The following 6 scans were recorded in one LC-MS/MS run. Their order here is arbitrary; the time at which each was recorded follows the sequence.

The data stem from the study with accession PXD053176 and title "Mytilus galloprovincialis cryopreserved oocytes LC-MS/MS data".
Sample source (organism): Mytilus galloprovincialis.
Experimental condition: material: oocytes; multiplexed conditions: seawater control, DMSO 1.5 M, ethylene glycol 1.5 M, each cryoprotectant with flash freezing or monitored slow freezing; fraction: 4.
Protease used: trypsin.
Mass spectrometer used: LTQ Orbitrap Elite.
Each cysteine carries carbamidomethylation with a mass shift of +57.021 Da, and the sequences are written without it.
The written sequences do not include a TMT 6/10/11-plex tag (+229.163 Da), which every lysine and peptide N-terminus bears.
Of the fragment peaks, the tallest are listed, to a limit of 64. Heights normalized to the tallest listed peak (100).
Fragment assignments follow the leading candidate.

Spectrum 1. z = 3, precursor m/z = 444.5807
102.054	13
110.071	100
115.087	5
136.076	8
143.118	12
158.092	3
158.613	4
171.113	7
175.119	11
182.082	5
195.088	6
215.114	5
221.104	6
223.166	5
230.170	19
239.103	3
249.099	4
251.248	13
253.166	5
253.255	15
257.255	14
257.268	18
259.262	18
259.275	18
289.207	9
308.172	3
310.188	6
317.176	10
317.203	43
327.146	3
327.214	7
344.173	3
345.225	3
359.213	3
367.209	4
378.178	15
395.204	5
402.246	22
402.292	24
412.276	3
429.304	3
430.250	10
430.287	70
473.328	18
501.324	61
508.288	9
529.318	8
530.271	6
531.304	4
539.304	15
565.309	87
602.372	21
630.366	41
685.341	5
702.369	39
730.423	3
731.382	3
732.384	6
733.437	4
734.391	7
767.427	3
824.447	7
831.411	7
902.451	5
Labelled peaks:
102.054 immonium E
110.071 immonium H
136.076 immonium Y
143.118 internal GL-CO
171.113 internal GL
182.082 y1
195.088 internal HG
230.170 cleaved tag
239.103 y2
289.207 a1
308.172 internal HGL
317.203 b1
327.214 internal GLR
378.178 y3-NH3
395.204 y3
402.292 a2
412.276 b2-H2O
430.287 b2
473.328 a3
501.324 b3
508.288 y4
565.309 y5
602.372 a4
630.366 b4
685.341 y6-NH3
702.369 y6
767.427 b5
824.447 b6
831.411 y7
902.451 y8
Plausible peptides:
1. SLAEHGLRGY | 0.99
Recorded at 72.9 min

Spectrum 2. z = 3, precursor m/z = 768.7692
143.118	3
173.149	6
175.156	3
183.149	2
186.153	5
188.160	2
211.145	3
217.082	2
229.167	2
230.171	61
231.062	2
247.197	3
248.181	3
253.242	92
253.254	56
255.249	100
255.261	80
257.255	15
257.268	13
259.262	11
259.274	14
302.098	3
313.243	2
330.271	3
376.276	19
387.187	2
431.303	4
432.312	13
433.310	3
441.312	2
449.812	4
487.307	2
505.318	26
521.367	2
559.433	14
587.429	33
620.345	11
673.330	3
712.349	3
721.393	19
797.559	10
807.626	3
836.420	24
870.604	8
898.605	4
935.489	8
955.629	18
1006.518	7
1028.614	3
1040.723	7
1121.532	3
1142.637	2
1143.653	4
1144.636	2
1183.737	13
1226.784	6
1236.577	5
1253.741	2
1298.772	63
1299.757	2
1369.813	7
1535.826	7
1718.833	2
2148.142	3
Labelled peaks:
230.171 cleaved tag
302.098 internal DDA
376.276 y1
387.187 internal TGID
449.812 b4 2+
487.307 y2-H2O
505.318 y2
559.433 a1
587.429 b1
620.345 y3
721.393 y4
797.559 b3
836.420 y5
898.605 b4
935.489 y6
955.629 b5
1006.518 y7
1183.737 b7
1236.577 y9
1298.772 b8
1369.813 b9
Plausible peptides:
1. KPLTGIDDAVDTDEK | 0.99
Recorded at 105.7 min

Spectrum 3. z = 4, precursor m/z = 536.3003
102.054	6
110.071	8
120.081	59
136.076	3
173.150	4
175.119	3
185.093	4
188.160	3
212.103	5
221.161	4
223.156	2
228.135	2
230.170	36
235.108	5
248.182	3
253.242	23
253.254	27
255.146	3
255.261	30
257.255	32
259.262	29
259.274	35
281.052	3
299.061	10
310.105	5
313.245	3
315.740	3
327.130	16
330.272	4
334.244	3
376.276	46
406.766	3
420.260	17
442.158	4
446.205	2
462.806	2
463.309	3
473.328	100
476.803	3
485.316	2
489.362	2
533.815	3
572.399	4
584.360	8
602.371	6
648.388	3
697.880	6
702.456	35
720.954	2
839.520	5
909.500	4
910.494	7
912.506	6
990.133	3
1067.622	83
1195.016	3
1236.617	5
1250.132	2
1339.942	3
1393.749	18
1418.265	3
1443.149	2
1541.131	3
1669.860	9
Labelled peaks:
102.054 immonium E
110.071 immonium H
120.081 immonium F
212.103 internal PN
230.170 cleaved tag
327.130 internal DPN
376.276 y1
420.260 b3 2+
442.158 internal DPND
473.328 y2
476.803 b4 2+
584.360 y3-H2O
602.371 y3
702.456 b2
839.520 b3
1067.622 b5
1393.749 b8
1669.860 b10
Plausible peptides:
1. KDHLDPNDFEPK | 0.99
Recorded at 93.4 min

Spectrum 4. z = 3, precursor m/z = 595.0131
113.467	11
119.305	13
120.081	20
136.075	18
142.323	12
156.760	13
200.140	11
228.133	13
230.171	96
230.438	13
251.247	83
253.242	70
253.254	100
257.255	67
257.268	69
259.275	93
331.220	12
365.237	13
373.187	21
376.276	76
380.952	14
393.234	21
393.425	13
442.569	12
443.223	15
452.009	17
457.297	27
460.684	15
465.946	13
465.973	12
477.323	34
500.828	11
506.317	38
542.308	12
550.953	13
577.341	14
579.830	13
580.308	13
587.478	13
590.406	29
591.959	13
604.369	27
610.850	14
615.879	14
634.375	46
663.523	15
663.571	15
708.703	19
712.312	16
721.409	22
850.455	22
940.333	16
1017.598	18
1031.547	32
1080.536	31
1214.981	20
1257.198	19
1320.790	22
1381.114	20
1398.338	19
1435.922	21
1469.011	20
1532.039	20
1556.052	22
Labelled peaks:
136.075 immonium Y
230.171 cleaved tag
365.237 a1
376.276 y1
393.234 b1
477.323 y2
506.317 b2
590.406 y3
634.375 b3
721.409 b4
850.455 b5
1080.536 b7
Plausible peptides:
1. YLQSETELITK | 0.99
Recorded at 125.9 min

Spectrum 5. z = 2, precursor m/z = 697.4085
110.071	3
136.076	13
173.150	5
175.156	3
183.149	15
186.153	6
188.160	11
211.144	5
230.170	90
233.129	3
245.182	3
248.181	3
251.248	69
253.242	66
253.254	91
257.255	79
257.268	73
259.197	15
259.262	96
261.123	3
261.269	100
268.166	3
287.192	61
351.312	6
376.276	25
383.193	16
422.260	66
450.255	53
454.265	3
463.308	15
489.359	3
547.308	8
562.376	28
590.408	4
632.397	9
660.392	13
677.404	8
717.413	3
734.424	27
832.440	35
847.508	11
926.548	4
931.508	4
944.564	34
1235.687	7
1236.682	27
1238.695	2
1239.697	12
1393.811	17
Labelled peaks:
136.076 immonium Y
230.170 cleaved tag
259.197 a1
268.166 internal PIG
287.192 b1
376.276 y1
383.193 internal PIGD
422.260 a2
450.255 b2
463.308 y2
547.308 b3
562.376 y3
632.397 a4
660.392 b4
677.404 y4
717.413 b5
734.424 y5
832.440 b6
847.508 y6
926.548 y7-H2O
931.508 b7
944.564 y7
1393.811 precursor
Plausible peptides:
1. GYPIGDVSK | 0.99
Recorded at 99.0 min

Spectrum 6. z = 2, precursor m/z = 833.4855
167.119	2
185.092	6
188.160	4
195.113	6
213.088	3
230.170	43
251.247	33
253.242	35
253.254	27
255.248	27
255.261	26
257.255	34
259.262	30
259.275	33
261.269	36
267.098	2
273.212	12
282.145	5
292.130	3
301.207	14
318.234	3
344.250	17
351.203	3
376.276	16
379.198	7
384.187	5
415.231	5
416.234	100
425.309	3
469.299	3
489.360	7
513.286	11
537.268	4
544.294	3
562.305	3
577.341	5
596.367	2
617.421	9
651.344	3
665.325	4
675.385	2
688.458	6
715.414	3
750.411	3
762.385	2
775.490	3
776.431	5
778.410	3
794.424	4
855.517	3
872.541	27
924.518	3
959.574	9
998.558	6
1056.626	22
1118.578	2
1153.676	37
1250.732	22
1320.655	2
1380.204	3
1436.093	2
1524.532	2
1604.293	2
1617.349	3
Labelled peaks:
230.170 cleaved tag
273.212 a1
282.145 internal PPS
301.207 b1
376.276 y1
379.198 internal PPPS
384.187 internal PSAQ
416.234 b2
489.360 y2
513.286 b3
537.268 internal PPSPSA
577.341 y9 2+
617.421 y3
688.458 y4
775.490 y5
794.424 b6
855.517 y6-NH3
872.541 y6
959.574 y7
1056.626 y8
1153.676 y9
1250.732 y10
Plausible peptides:
1. ADPPPSPSAQLK | 0.99
Recorded at 86.6 min